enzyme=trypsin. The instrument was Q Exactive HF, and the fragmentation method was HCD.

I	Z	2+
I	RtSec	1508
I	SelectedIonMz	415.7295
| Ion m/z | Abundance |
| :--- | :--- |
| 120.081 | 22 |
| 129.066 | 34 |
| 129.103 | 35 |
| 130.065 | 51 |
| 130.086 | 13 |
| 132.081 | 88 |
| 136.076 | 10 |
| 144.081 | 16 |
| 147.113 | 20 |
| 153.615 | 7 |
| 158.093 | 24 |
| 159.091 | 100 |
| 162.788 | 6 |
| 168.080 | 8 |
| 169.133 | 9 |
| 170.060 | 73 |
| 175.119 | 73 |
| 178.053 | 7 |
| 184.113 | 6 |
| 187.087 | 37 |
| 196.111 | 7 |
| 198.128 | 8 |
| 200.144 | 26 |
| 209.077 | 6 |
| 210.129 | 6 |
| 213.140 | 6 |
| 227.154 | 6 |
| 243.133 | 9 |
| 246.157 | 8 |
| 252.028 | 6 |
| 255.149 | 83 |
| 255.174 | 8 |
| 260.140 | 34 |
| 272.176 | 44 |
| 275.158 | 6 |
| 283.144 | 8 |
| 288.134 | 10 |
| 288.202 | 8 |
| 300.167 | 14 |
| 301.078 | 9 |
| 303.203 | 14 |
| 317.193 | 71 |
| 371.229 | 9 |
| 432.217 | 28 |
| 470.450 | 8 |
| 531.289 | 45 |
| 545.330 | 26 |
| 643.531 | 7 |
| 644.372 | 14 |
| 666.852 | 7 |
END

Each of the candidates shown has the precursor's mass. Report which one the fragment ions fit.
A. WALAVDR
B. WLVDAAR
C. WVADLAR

B
Count the b and y ions that match: 2 for A, 7 for B and 3 for C.

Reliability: 99%
Fragment matches:
- y1-NH3, 158.093
- imm. W, 159.091
- y1, 175.119
- y2, 246.157
- a2, 272.176
- b2, 300.167
- y3, 317.193
- y4, 432.217
- y5, 531.289
- y6, 644.372